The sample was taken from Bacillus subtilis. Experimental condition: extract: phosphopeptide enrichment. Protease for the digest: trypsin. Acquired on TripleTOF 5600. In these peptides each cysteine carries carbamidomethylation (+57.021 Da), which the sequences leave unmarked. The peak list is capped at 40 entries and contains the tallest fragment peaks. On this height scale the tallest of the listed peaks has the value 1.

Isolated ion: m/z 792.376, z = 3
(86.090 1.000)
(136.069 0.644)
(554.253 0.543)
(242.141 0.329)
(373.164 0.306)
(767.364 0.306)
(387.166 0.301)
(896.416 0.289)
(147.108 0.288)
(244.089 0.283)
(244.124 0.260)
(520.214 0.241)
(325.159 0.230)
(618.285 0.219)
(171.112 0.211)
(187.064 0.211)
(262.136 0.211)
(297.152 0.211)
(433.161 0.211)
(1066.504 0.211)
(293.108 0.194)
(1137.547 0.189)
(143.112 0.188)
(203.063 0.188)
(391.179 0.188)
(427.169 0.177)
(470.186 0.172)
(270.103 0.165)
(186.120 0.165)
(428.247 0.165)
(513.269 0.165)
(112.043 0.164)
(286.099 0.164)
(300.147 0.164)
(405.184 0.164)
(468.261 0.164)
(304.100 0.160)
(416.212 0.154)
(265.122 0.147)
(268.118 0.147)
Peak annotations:
262.136	y2
391.179	y3
554.253	y4
767.364	y6
896.416	y7
1066.504	y9
1137.547	y10
270.103	b3-H2O
Proposed peptide: EGTYSDTSNIGIAGLENVYEDK, probability 90%
Elemental formula: C101H155N25O41; Calculated monoisotopic mass: 2374.0812 Da; Explained intensity: 21%; Cleavages seen: 7 of 21; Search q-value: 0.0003; Protein match: Penicillin-binding protein 3 (pbpC, P42971); Observed mass: 2374.106 Da; Order not shown by the fragments: E1-I12, G14-L15, N17-V18, D21-K22